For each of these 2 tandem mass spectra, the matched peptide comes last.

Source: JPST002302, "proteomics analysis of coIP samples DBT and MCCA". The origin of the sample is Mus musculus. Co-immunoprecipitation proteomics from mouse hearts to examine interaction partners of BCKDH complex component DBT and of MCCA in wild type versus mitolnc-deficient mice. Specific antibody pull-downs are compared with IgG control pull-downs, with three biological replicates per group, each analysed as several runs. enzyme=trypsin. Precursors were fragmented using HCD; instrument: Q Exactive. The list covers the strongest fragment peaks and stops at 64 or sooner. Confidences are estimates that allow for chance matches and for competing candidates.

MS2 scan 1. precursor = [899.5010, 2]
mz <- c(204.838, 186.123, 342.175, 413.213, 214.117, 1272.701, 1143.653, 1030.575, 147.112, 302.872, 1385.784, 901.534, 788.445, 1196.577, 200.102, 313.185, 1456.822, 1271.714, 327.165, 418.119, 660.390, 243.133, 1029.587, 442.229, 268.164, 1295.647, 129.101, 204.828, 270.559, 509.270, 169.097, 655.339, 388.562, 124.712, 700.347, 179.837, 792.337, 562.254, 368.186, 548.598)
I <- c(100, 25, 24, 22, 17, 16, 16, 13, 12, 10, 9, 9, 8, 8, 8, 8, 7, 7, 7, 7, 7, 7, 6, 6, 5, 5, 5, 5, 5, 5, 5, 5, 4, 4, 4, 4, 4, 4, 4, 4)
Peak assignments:
- 147.11: y1
- 660.39: y6
- 788.45: y7
- 901.53: y8
- 1030.58: y9
- 1143.65: y10
- 1272.70: y11
- 1385.78: y12
- 1456.82: y13
- 214.12: b2
- 342.18: b3
- 413.21: b4
- 655.34: b6
- 129.10: y1-H2O
- 509.27: b5-NH3
- 186.12: a2
- 200.10: int(QA)
- 243.13: int(LE)
- 313.19: int(QAL)
- 442.23: int(QALE)
Match: NVQALEIELQSQ(deam)LALK
Estimated confidence: fairly confident
Share of listed intensity explained: 53% | Measured neutral mass: 1796.987 Da | Residues whose order the peaks leave open: N1-V2, S11-L15

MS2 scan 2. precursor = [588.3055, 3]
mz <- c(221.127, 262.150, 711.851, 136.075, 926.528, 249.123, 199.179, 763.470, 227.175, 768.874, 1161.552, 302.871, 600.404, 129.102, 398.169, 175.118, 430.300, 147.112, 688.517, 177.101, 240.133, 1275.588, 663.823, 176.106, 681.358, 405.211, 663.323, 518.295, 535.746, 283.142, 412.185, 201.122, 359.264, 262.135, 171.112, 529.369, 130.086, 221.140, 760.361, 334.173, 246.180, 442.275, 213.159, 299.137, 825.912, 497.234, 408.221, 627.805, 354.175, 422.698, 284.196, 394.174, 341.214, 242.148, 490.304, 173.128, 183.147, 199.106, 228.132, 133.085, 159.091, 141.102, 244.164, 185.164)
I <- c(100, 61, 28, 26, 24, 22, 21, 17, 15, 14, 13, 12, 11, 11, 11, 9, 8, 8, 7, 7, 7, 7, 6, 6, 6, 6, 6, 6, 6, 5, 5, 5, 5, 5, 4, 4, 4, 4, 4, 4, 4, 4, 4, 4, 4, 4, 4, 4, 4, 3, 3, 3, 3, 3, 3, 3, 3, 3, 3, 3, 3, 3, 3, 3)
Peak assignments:
- 175.12: y1
- 262.15: y2
- 422.70: y7++
- 535.75: y9++
- 627.81: y11++
- 663.32: y12++
- 711.85: y13++
- 768.87: y14++
- 227.18: b2
- 341.21: b3
- 760.36: y14-NH3++
- 199.18: a2
- 240.13: int(PAA)
- 354.18: int(NPAA)
- 398.17: int(FID(na))
- 663.82: y12++ iso1
Match: ILNPAAIPEGQFIDSR + a sodium ion in place of a proton (+21.982 Da) (site open)
Estimated confidence: fairly confident
Measured neutral mass: 1761.895 Da